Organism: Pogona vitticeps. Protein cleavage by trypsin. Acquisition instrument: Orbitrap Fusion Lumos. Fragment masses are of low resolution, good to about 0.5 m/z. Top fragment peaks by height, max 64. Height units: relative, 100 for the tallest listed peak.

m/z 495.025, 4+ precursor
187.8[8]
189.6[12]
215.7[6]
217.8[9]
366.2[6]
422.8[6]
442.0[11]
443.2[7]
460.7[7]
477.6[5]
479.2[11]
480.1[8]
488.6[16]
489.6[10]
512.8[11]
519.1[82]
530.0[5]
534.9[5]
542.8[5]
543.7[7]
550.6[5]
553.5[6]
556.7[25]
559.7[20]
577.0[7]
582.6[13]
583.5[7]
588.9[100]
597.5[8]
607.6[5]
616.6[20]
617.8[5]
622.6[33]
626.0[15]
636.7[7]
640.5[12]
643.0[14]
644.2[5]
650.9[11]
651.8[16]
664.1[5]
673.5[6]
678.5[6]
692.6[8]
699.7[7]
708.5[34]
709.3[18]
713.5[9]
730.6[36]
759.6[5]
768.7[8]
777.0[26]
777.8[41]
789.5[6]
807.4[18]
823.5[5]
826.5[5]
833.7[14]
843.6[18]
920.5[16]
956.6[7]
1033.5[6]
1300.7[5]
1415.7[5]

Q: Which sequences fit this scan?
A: LTPLHDGASELLNKEIAR
Confidence in the match: firm

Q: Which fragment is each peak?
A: 479.2 (y8++); 488.6 (y4+); 543.7 (y9++); 616.6 (y5+); 622.6 (y11++); 650.9 (y12++); 699.7 (y13-H2O++); 708.5 (y13++); 713.5 (y6-NH3+); 730.6 (y6+); 777.0 (y14++); 826.5 (y7-NH3+); 833.7 (y15++); 843.6 (y7+); 956.6 (y8+); 1300.7 (y12+); 1415.7 (y13+)

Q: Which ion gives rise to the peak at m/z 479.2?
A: The ion observed at m/z 479.2 is y8++. It represents the last 8 residues (LLNKEIAR), charge 2+.

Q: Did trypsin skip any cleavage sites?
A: The chain stayed uncut after K14, which makes 1.

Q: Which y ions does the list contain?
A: y4, y5, y6, y7, y8, y9, y11, y12, y13, y14 and y15.

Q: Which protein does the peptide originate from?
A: Leucine zipper transcription factor-like protein 1 (LZTFL1, A0A6J0UHM9), residues 138 to 155.